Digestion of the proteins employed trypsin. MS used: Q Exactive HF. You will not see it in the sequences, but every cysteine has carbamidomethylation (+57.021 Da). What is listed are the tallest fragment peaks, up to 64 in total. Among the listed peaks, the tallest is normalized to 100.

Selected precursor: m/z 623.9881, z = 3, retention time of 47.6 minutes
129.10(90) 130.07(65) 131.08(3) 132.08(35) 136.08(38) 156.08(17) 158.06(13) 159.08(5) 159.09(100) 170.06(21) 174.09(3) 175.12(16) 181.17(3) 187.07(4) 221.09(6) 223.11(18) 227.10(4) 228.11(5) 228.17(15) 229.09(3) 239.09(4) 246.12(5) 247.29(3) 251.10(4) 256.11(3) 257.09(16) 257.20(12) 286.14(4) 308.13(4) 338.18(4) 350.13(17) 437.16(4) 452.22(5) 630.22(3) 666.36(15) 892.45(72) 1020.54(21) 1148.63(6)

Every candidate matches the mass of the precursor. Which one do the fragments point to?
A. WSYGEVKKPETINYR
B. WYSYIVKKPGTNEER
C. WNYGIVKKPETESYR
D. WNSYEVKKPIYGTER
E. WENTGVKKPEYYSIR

Candidate A.

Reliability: 0.99
Fragment matches: 159.09 = W immonium, 892.45 = y7, 136.08 = Y immonium, 1020.54 = y8, 223.11 = internal-SY-CO, 350.13 = internal-YGE, 175.12 = y1, 228.17 = internal-VK, 666.36 = y5, 257.20 = internal-KK, 1148.63 = y9, 221.09 = internal-YG, 159.08 = internal-GE-CO, 246.12 = a2, 452.22 = y3, 251.10 = internal-SY, 437.16 = internal-SYGE, 227.10 = internal-PE, 286.14 = internal-GEV, 187.07 = internal-GE, 338.18 = y2, 256.11 = b2-H2O